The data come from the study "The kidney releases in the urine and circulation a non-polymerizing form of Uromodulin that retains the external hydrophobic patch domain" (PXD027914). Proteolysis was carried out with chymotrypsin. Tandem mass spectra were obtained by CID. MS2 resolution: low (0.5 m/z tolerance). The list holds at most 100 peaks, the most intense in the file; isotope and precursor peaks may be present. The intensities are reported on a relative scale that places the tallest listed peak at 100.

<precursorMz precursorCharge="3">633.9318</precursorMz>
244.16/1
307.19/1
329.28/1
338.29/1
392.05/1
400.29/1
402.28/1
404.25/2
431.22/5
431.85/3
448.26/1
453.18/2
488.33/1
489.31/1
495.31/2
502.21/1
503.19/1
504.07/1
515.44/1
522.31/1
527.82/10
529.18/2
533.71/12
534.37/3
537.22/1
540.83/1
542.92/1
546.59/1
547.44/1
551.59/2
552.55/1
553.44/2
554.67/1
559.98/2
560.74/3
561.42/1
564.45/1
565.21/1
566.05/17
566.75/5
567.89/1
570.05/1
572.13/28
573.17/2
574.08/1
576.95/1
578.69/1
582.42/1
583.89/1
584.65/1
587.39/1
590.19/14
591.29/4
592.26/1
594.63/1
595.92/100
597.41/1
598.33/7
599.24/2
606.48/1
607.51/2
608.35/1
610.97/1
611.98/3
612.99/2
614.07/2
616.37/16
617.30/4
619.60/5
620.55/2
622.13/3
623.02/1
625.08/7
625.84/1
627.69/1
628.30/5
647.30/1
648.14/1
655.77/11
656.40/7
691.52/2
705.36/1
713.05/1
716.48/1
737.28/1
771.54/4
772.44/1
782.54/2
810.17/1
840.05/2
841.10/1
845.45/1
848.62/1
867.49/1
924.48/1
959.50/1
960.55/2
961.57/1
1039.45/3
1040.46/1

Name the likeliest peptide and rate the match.
DSRC(cam)SGFNDRDNRDW
Chance of being right: 0.99

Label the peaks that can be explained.
y4	590.19
y6^2	431.22
y9^2	619.60
y12^2	771.54
y13^3	566.75
y14^3	595.92
b9	1039.45
b10^2	598.33
b11^2	655.77
b13^3	527.82
b14^3	566.05
y4-H2O	572.13
y4+i	591.29
b9+i	1040.46

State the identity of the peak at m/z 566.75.
Identity of m/z 566.75: y13^3 - the last 13 residues (RCSGFNDRDNRDW), charge 3+.

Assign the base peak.
The annotation at m/z 595.92 is y14^3, which stands for the last 14 residues (SRCSGFNDRDNRDW), charge 3+.

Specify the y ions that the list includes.
y4, y6, y9, y12, y13 and y14.